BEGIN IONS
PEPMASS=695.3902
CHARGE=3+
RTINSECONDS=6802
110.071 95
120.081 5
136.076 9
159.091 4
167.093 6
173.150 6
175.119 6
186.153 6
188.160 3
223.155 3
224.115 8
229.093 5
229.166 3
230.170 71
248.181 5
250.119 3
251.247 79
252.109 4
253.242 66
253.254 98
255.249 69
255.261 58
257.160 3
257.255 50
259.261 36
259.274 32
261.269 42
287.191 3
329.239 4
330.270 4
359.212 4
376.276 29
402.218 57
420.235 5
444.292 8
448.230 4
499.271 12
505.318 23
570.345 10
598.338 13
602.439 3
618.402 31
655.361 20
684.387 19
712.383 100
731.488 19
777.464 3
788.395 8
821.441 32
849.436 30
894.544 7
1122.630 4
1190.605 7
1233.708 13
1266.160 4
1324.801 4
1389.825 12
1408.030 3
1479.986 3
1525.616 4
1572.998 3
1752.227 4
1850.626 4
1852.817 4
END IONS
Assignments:
- 110.071: immonium H
- 136.076: immonium Y
- 230.170: intact tag
- 252.109: internal GGH
- 287.191: b1
- 376.276: y1
- 402.218: b2
- 448.230: internal PVGGH
- 499.271: b3
- 505.318: y2
- 570.345: a4
- 598.338: b4
- 618.402: y3
- 655.361: b5
- 684.387: a6
- 712.383: b6
- 731.488: y4
- 821.441: a7
- 849.436: b7
- 894.544: y5
- 1122.630: y7
- 1190.605: b10
Match: (+229.16)-GDPVGGHINNYLLEK(+229.16), very high
Modifications: a TMT 6/10/11-plex tag on the N-terminus and a TMT 6/10/11-plex tag on K15
Chemical formula: C88[13C]8H152N22[15N]2O27
Calculated monoisotopic mass: 2083.1468 Da
Error: +1.0 ppm
Bond coverage: 13 of 14
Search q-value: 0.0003
Protein match: Myosin I (MGAL_10B026150, A0A8B6BZN5)
Position in protein: 888-902
Species: Mytilus galloprovincialis
Neutral mass: 2083.149 Da
Order not fixed by the main ion series: none

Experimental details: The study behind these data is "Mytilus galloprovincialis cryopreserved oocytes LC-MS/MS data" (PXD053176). Origin (species): Mytilus galloprovincialis. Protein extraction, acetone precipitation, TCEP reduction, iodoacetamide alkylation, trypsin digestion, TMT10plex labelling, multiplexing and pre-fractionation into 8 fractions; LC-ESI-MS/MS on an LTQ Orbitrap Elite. Experimental condition: material: oocytes; multiplexed conditions: seawater control, DMSO 1.5 M, ethylene glycol 1.5 M, each cryoprotectant with flash freezing or monitored slow freezing; fraction: 4. Proteins were subjected to digestion with trypsin. Measured on LTQ Orbitrap Elite.